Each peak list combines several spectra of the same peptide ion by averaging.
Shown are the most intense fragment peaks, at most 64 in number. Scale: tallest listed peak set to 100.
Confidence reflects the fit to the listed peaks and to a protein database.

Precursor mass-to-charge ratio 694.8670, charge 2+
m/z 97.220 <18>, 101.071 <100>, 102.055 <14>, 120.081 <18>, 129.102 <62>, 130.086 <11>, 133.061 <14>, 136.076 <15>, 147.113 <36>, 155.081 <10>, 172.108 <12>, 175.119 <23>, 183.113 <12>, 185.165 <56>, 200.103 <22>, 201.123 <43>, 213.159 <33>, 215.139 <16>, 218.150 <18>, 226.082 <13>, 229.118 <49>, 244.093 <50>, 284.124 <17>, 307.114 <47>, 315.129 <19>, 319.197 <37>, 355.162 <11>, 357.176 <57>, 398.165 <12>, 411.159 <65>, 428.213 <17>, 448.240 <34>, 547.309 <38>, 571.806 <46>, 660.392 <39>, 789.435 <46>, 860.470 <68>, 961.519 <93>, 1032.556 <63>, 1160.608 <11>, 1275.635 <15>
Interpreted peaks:
147.11	y1 +K
218.15	y2 +A
319.20	y3 +T
448.24	y4 +E
547.31	y5 +V
660.39	y6 +I
789.44	y7 +E
860.47	y8 +A
961.52	y9 +T
1032.56	y10 +A
1160.61	y11 +Q
1275.64	y12 +D
229.12	b2 +ID
357.18	b3 +Q
428.21	b4 +A
129.10	y1-H2O
130.09	y1-NH3
571.81	y11-H2O 2+
201.12	a2
172.11	internal QA-CO
185.17	internal IV-CO
200.10	internal QA
213.16	internal IV
244.09	internal DQ
315.13	internal DQA
101.07	imm(Q)
102.06	imm(E)
Assignment: IDQATAEIVETAK (confident, 99%)
Molecular formula: C59H101N15O23
Calculated monoisotopic mass: 1387.7195 Da
Explained intensity: 79%
Backbone bonds with an ion: 12 of 12
Species: Escherichia coli
Stretches of unproven order: none

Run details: Taxon: Escherichia coli. The fragmentation method was HCD.